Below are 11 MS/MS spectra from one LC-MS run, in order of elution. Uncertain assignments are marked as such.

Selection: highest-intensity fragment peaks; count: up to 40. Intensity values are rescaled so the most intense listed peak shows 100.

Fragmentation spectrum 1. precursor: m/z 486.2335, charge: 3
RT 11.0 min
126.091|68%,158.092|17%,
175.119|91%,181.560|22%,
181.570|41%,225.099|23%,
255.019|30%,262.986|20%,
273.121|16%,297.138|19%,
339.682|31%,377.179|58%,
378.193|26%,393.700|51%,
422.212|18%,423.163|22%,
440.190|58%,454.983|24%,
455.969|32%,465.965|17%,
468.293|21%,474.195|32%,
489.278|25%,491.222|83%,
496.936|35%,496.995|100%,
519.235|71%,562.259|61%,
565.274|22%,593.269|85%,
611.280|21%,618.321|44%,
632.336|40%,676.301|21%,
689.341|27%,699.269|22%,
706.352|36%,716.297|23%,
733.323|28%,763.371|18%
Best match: ESSHK[Acetyl]LGNANSDR
Assignment confidence: confident
Fragment assignments:
126.091|68% imm(K(ac)-NH3),158.092|17% y(1)-NH3,
175.119|91% y(1),181.560|22% ?,
181.570|41% ?,225.099|23% internal-SH,
255.019|30% ?,262.986|20% ?,
273.121|16% y(2)-NH3,297.138|19% b(5)-H2O 2+,
339.682|31% ?,377.179|58% y(3),
378.193|26% ?,393.700|51% ?,
422.212|18% ?,423.163|22% b(4)-H2O,
440.190|58% ?,454.983|24% ?,
455.969|32% ?,465.965|17% ?,
468.293|21% ?,474.195|32% y(4)-NH3,
489.278|25% ?,491.222|83% y(4),
496.936|35% ?,496.995|100% ?,
519.235|71% ?,562.259|61% y(5),
565.274|22% ?,593.269|85% b(5)-H2O,
611.280|21% b(5),618.321|44% ?,
632.336|40% ?,676.301|21% y(6),
689.341|27% ?,699.269|22% ?,
706.352|36% b(6)-H2O,716.297|23% y(7)-NH3,
733.323|28% y(7),763.371|18% b(7)-H2O

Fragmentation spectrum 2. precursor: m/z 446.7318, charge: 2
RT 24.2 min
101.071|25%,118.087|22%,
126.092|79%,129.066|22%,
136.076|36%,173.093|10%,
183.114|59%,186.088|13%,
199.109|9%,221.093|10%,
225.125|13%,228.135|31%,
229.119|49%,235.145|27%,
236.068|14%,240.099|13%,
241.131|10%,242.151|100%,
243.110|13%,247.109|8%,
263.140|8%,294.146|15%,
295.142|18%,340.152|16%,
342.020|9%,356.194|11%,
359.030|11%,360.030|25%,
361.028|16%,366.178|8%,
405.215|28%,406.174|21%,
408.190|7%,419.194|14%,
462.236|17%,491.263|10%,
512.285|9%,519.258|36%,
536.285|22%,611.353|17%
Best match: [Acetyl]-AKYGGQQV
Assignment confidence: tentative
Alternative assignments: AK[Acetyl]YGGQQV [doubtful]
Same sequence; the site is what is uncertain.
Fragment assignments under the best match:
101.071|25% imm(Q),118.087|22% y(1),
126.092|79% ?,129.066|22% ?,
136.076|36% imm(Y),173.093|10% ?,
183.114|59% ?,186.088|13% ?,
199.109|9% ?,221.093|10% ?,
225.125|13% b(2)-NH3,228.135|31% y(2)-H2O,
229.119|49% y(2)-NH3,235.145|27% ?,
236.068|14% ?,240.099|13% ?,
241.131|10% ?,242.151|100% b(2),
243.110|13% internal-GGQ,247.109|8% ?,
263.140|8% ?,294.146|15% ?,
295.142|18% ?,340.152|16% ?,
342.020|9% ?,356.194|11% y(3)-H2O,
359.030|11% ?,360.030|25% ?,
361.028|16% ?,366.178|8% ?,
405.215|28% b(3),406.174|21% internal-YGGQ,
408.190|7% ?,419.194|14% ?,
462.236|17% b(4),491.263|10% a(5),
512.285|9% ?,519.258|36% b(5),
536.285|22% ?,611.353|17% ?

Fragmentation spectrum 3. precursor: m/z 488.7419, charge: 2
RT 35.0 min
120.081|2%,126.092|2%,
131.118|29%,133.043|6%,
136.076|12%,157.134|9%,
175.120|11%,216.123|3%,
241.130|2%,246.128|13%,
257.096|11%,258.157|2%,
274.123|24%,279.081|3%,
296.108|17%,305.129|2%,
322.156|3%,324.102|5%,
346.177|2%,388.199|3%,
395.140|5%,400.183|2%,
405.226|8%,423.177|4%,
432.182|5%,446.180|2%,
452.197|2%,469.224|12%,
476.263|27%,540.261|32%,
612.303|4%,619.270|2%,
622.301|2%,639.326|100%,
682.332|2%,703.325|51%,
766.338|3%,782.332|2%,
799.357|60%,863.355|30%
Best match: LPFAEDER
Assignment confidence: tentative
Fragment assignments:
120.081|2% imm(F),126.092|2% ?,
131.118|29% ?,133.043|6% ?,
136.076|12% ?,157.134|9% ?,
175.120|11% y(1),216.123|3% ?,
241.130|2% ?,246.128|13% ?,
257.096|11% ?,258.157|2% ?,
274.123|24% ?,279.081|3% ?,
296.108|17% ?,305.129|2% ?,
322.156|3% ?,324.102|5% ?,
346.177|2% ?,388.199|3% ?,
395.140|5% ?,400.183|2% ?,
405.226|8% ?,423.177|4% ?,
432.182|5% ?,446.180|2% ?,
452.197|2% ?,469.224|12% ?,
476.263|27% ?,540.261|32% ?,
612.303|4% ?,619.270|2% y(5),
622.301|2% ?,639.326|100% ?,
682.332|2% ?,703.325|51% ?,
766.338|3% y(6),782.332|2% ?,
799.357|60% ?,863.355|30% ?

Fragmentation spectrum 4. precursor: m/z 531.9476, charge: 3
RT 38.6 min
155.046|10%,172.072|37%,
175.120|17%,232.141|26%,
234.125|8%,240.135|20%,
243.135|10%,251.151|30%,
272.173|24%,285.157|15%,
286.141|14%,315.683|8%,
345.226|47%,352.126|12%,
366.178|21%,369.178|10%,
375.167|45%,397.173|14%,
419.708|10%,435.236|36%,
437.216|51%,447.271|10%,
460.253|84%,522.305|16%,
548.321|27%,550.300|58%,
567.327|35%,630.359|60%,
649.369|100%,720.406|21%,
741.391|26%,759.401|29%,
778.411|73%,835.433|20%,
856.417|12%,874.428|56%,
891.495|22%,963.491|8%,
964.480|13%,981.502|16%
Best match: EKTKPTTNSGLFDR
Assignment confidence: doubtful
Alternative assignments: HK[Acetyl]EINYHGLERR [doubtful]
More than one sequence is compatible with the scan.
Fragment assignments under the best match:
155.046|10% ?,172.072|37% ?,
175.120|17% y(1),232.141|26% ?,
234.125|8% ?,240.135|20% b(2)-H2O,
243.135|10% ?,251.151|30% ?,
272.173|24% ?,285.157|15% ?,
286.141|14% ?,315.683|8% ?,
345.226|47% ?,352.126|12% ?,
366.178|21% ?,369.178|10% ?,
375.167|45% ?,397.173|14% ?,
419.708|10% ?,435.236|36% ?,
437.216|51% y(3),447.271|10% ?,
460.253|84% ?,522.305|16% ?,
548.321|27% ?,550.300|58% y(4),
567.327|35% ?,630.359|60% ?,
649.369|100% ?,720.406|21% ?,
741.391|26% ?,759.401|29% ?,
778.411|73% ?,835.433|20% ?,
856.417|12% ?,874.428|56% ?,
891.495|22% ?,963.491|8% ?,
964.480|13% ?,981.502|16% ?
Another precursor seems to contribute: GNLETIYPR (2+, m/z 531.78): b(2) 172.07, y(2) 272.17, b(3) 285.16, y(3) 435.24, y(4) 548.32, y(5) 649.37, y(6) 778.41, y(7) 891.50

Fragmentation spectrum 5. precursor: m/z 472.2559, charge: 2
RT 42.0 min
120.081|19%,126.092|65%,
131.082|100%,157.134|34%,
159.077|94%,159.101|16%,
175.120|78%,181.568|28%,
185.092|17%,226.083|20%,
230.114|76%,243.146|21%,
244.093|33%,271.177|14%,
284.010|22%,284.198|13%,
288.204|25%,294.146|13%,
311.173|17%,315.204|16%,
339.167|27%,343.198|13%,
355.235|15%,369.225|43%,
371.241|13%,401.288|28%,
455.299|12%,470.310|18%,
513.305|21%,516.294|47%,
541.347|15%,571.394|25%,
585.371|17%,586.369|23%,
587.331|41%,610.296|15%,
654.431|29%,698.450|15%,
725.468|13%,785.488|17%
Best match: ENLAFPPR
Assignment confidence: fairly confident
Fragment assignments:
120.081|19% imm(F),126.092|65% ?,
131.082|100% ?,157.134|34% ?,
159.077|94% ?,159.101|16% ?,
175.120|78% y(1),181.568|28% ?,
185.092|17% ?,226.083|20% b(2)-H2O,
230.114|76% ?,243.146|21% ?,
244.093|33% b(2),271.177|14% ?,
284.010|22% ?,284.198|13% ?,
288.204|25% ?,294.146|13% ?,
311.173|17% ?,315.204|16% ?,
339.167|27% b(3)-H2O,343.198|13% ?,
355.235|15% ?,369.225|43% y(3),
371.241|13% ?,401.288|28% ?,
455.299|12% ?,470.310|18% ?,
513.305|21% ?,516.294|47% y(4),
541.347|15% ?,571.394|25% ?,
585.371|17% ?,586.369|23% ?,
587.331|41% y(5),610.296|15% ?,
654.431|29% ?,698.450|15% ?,
725.468|13% ?,785.488|17% ?

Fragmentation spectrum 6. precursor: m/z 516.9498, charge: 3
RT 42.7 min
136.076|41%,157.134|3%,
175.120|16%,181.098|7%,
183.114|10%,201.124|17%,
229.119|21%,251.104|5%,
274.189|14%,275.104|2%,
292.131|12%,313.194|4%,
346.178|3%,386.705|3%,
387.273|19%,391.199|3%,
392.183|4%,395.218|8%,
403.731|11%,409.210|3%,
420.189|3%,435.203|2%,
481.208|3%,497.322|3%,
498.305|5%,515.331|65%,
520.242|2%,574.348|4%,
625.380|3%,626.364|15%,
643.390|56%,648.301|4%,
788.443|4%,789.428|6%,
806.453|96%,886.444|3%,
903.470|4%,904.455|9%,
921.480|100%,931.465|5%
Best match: no confident match

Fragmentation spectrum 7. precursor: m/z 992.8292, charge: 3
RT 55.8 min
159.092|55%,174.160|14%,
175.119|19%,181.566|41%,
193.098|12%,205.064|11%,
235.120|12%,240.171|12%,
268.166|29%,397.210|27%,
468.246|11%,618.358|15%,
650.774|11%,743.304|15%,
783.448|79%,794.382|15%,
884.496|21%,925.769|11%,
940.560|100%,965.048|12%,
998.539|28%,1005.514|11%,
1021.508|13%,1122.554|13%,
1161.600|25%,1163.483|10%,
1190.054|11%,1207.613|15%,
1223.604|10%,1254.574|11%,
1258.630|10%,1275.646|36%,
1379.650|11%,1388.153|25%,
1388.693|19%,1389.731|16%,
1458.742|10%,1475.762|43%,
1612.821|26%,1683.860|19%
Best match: no confident match

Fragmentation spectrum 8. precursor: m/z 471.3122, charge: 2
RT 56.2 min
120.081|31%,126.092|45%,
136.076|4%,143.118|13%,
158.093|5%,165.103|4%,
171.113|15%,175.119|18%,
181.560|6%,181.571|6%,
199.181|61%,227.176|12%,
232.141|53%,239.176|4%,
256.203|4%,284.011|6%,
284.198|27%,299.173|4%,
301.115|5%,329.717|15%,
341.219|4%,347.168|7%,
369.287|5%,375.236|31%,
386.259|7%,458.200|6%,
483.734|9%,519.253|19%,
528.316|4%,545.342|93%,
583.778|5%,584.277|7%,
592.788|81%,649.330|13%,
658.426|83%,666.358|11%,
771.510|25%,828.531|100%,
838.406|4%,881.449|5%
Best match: LGLIK[Acetyl]SLR
Assignment confidence: confident
Fragment assignments:
120.081|31% ?,126.092|45% imm(K(ac)-NH3),
136.076|4% ?,143.118|13% a(2),
158.093|5% y(1)-NH3,165.103|4% ?,
171.113|15% b(2),175.119|18% y(1),
181.560|6% ?,181.571|6% ?,
199.181|61% internal-LI-CO,227.176|12% internal-LI,
232.141|53% ?,239.176|4% ?,
256.203|4% a(3),284.011|6% ?,
284.198|27% b(3),299.173|4% ?,
301.115|5% ?,329.717|15% y(5) 2+,
341.219|4% ?,347.168|7% ?,
369.287|5% ?,375.236|31% y(3),
386.259|7% y(6) 2+,458.200|6% ?,
483.734|9% ?,519.253|19% ?,
528.316|4% y(4)-NH3,545.342|93% y(4),
583.778|5% ?,584.277|7% ?,
592.788|81% ?,649.330|13% ?,
658.426|83% y(5),666.358|11% ?,
771.510|25% y(6),828.531|100% y(7),
838.406|4% ?,881.449|5% ?

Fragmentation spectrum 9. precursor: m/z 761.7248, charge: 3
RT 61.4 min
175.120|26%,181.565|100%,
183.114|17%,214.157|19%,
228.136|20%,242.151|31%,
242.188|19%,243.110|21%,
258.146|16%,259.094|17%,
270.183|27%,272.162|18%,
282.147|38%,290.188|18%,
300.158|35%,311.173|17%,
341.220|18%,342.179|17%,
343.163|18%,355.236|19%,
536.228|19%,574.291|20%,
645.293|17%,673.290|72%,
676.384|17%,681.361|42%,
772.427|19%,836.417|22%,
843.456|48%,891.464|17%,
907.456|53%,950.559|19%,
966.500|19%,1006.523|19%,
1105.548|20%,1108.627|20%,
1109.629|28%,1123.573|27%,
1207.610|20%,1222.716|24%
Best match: unassigned

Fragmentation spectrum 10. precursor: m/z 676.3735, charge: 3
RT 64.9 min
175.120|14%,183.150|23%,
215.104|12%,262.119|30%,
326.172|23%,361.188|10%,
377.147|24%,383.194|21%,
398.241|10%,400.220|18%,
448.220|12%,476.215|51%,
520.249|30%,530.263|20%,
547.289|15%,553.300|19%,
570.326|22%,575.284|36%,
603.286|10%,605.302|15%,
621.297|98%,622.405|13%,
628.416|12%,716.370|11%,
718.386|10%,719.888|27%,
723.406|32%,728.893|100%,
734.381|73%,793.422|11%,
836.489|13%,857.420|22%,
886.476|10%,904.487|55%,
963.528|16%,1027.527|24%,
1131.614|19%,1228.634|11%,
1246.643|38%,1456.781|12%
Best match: unassigned

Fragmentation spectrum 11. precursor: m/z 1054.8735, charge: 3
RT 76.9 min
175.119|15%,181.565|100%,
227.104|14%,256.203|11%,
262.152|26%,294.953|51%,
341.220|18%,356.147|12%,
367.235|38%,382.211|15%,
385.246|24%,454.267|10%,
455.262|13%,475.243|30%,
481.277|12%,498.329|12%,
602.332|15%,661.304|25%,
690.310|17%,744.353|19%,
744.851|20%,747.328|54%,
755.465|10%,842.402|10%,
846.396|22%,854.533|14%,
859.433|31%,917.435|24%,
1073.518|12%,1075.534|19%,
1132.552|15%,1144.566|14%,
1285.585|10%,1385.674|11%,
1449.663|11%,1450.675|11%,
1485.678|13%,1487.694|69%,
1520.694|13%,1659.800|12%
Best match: unidentified

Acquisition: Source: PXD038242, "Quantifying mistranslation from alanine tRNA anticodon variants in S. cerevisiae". In terms of species, the sample is from Saccharomyces cerevisiae. Digest: trypsin. Instrument = Orbitrap Eclipse; fragmentation = HCD.